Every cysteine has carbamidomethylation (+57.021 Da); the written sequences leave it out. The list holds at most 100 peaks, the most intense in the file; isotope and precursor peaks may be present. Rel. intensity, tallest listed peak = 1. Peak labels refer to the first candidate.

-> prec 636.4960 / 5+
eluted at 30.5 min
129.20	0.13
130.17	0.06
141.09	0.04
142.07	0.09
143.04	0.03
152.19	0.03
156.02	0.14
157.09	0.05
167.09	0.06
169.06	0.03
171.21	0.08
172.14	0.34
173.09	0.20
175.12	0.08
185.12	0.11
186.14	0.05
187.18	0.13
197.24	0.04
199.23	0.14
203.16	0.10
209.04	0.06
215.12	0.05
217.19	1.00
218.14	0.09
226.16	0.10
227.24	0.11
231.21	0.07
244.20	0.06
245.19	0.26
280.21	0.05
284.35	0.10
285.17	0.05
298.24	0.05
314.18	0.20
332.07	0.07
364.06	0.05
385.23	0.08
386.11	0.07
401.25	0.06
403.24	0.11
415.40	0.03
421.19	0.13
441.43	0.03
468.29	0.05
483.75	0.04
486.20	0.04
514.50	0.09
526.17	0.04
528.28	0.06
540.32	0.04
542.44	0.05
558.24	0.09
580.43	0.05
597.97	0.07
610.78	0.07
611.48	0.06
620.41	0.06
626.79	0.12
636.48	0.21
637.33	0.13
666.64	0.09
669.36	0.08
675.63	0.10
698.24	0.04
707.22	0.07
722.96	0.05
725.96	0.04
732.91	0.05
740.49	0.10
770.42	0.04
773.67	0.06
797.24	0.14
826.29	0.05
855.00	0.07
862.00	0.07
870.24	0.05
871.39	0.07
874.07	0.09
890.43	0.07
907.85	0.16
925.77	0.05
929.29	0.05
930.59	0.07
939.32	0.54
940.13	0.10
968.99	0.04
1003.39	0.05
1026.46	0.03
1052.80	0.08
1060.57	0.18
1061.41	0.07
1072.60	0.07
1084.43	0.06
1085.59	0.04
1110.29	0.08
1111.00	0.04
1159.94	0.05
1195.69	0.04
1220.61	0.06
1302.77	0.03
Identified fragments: 156.02 (y1), 217.19 (a2), 227.24 (y2 or b2-H2O), 245.19 (b2), 364.06 (y3), 403.24 (y4-H2O), 421.19 (y4), 558.24 (y5), 669.36 (y18^3+), 675.63 (y12^2+), 740.49 (y20^3+), 797.24 (y14^2+ or y22^3+), 855.00 (y15^2+), 871.39 (y8-H2O), 874.07 (y24^3+), 890.43 (y16^2+), 939.32 (y17^2+ or b26^3+), 1026.46 (y9), 1060.57 (y19^2+), 1220.61 (y11), 1302.77 (b12)
Interpretation: MILTTETAVVDKPADEDEHGHGHHHGHAH
Conf.: 99%
Alternatives: none close
Modifications: none | Monoisotopic mass: 3177.4435 Da | Precursor mass error: +0.0 ppm | Matched intensity: 37% | Cleavages seen: 15 of 28 | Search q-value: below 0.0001 | Protein's organism: Mycolicibacterium smegmatis | Order not shown by the fragments: M1-I2, L3-T5, E6-V9, D15-D17, H19-G20, H21-H24, H27-A28

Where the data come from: Sample organism: Mycolicibacterium smegmatis. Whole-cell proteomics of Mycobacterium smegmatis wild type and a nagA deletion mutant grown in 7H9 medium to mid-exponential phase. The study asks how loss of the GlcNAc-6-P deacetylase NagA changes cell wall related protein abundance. Experimental condition: material: whole cells; medium: Middlebrook 7H9; time: mid-exponential phase (OD600 0.8); genotype: wild type. Protein digestion was performed with trypsin. Acquisition was done on Orbitrap Fusion. The fragment scans are low resolution (about ±0.5 m/z).